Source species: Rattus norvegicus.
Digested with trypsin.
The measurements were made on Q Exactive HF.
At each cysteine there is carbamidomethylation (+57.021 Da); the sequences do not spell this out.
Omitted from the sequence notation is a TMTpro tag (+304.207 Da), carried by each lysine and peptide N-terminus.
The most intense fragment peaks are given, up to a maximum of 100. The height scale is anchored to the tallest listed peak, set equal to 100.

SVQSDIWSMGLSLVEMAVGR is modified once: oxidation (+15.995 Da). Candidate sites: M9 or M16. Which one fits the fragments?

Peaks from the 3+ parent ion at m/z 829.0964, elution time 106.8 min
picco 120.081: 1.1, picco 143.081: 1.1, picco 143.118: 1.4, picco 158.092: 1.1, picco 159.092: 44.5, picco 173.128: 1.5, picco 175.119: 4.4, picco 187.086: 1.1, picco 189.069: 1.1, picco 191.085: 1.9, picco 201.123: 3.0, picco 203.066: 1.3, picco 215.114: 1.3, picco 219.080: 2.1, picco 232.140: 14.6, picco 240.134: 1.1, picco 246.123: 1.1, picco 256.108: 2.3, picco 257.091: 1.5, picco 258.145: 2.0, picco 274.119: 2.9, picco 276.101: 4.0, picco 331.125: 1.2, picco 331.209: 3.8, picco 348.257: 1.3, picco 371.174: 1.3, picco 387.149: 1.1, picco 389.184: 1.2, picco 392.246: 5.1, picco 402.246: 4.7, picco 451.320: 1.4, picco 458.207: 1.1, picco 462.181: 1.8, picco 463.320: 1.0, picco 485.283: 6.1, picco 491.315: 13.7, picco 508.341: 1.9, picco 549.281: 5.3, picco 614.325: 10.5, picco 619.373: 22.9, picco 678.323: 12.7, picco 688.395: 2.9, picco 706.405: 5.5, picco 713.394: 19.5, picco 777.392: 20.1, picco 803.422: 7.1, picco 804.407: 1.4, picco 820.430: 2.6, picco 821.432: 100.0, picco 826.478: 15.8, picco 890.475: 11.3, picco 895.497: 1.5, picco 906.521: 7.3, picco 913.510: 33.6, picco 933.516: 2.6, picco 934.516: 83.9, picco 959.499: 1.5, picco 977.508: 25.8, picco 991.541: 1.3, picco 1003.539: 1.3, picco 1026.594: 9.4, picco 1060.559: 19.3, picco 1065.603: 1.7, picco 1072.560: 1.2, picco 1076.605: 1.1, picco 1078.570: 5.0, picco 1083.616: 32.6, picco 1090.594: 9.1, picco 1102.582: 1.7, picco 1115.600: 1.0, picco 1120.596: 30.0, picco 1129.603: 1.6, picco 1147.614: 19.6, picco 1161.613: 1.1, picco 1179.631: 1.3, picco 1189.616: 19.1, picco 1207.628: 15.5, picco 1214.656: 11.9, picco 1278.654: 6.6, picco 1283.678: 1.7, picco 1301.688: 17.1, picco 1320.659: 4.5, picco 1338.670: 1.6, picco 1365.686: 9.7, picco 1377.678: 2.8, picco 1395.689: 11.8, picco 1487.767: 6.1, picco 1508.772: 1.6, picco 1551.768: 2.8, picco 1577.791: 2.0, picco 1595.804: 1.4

SVQSDIWSMGLSLVEM[Oxidation]AVGR, with M16 as the site. What is seen for y7 at 777.392, y9 at 977.508 and y11 at 1147.614 fits M16 and does not fit M9.

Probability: 99%
Explained peaks:
821.432 b5
934.516 b6
159.092 imm W
913.510 y9-CH4SO
1083.616 y11-CH4SO
1120.596 b7
977.508 y9
619.373 b3
777.392 y7
1147.614 y11
713.394 y7-CH4SO
1189.616 b8-H2O
1301.688 y13-CH4SO
826.478 y8-CH4SO
1207.628 b8
232.140 y2
491.315 b2
678.323 y6
1214.656 y12-CH4SO
1395.689 b10
890.475 y8
614.325 y6-CH4SO
1365.686 y13
1026.594 y10-CH4SO
1090.594 y10
906.521 a6
803.422 b5-H2O
1278.654 y12
1487.767 y14-CH4SO
485.283 y5-CH4SO
706.405 b4
549.281 y5
392.246 b1
402.246 y4
1320.659 b9-H2O
175.119 y1
276.101 int(SMG)
331.209 y3
201.123 int(LS)
688.395 b4-H2O
274.119 int(WS)
1377.678 b10-H2O
1551.768 y14
256.108 int(WS-H2O)
219.080 int(SM)
1577.791 b12-H2O
258.145 int(GLS)
191.085 int(SM-CO)
462.181 int(WSMG)
1102.582 b7-H2O
1508.772 b11
1129.603 y11-H2O
1338.670 b9
959.499 y9-H2O
173.128 int(LS-CO)
1595.804 b12
804.407 b5-NH3
203.066 int(SD)
215.114 y2-NH3
1179.631 a8
331.125 int(QSD)
389.184 int(SMGL)
189.069 int(MG)
246.123 int(WS-CO)
158.092 y1-NH3
240.134 int(GLS-H2O)
463.320 a2